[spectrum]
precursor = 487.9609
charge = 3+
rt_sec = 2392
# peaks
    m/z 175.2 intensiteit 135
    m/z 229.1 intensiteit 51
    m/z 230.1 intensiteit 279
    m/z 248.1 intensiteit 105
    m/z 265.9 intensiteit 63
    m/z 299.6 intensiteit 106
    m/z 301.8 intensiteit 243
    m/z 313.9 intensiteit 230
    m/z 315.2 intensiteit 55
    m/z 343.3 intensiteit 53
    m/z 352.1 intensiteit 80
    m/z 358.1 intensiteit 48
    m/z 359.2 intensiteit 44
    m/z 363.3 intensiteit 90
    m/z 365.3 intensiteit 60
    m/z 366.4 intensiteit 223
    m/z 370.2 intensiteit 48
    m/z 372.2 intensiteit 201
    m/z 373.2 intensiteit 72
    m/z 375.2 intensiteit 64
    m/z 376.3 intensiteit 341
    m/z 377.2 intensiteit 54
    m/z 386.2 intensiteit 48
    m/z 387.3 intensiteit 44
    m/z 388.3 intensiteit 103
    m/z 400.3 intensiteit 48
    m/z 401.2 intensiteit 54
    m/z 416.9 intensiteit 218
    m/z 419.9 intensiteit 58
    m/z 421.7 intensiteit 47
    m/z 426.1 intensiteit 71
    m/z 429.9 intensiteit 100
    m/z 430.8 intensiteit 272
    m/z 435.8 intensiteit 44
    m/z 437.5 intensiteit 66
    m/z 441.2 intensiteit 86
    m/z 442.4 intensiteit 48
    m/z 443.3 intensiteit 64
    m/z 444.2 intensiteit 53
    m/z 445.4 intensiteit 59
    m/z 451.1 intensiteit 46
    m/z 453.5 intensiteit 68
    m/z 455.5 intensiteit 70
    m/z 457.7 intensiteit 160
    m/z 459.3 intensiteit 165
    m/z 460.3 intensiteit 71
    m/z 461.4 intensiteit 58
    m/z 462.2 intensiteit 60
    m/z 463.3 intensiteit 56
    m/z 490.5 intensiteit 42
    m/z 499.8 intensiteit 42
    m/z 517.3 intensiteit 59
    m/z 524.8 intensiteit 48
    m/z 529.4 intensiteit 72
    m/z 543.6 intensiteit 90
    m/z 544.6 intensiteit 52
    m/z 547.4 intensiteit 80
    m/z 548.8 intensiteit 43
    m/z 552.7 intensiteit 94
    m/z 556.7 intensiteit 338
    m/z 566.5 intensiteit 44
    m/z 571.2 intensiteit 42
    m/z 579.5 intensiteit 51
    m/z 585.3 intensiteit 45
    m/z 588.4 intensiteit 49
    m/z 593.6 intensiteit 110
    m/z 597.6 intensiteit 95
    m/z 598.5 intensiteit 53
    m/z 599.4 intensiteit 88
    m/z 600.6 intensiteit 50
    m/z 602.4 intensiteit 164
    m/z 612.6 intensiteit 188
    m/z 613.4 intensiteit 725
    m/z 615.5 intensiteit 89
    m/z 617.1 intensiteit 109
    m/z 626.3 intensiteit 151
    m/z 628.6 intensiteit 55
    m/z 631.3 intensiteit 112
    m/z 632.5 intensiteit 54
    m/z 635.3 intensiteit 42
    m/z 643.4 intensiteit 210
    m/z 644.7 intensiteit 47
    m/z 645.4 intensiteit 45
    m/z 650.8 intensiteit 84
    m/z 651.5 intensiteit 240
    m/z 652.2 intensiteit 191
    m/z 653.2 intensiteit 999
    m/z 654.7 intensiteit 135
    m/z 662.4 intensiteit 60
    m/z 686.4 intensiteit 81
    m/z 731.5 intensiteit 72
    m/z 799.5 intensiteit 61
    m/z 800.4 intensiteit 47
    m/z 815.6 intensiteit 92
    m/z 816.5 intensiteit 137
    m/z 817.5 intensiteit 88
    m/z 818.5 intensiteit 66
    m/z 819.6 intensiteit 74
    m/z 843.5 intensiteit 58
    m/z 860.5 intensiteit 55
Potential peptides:
1. [+229.1629]-TRDEELLK[+229.1629] - fairly confident, 85%
Calculated mass: 1460.8604 Da; Precursor error: +0.3 ppm; Matched intensity: 13%; Backbone bonds with an ion: 1 of 7; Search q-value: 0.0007
Peak labels: b3++ or y3++ = 301.8, b4++ or y4++ = 366.4, y1 = 376.3, y1 13C = 377.2, b5++ or y5++ = 430.8, a2 = 459.3, y3 or b3 = 602.4

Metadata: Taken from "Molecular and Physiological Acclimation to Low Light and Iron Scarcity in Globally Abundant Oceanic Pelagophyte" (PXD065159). Species of origin: Pelagomonas calceolata. Cell pellets lysed, proteins reduced, alkylated, trypsin digested, C18 desalted, TMT10plex labelled with pooled reference channels, five sets fractionated by high-pH C18 and analysed on an LTQ Orbitrap Velos. Sample details: strain: CCMP1756; material: cells; medium: Aquil synthetic seawater; mixed conditions: iron replete, deplete and resupply at high and low light, day and night, plus pooled reference; fraction: 3. The proteins underwent trypsin digestion. Acquisition details: instrument LTQ Orbitrap Velos, fragmentation CID. Fragment masses are of low resolution, good to about 0.5 m/z.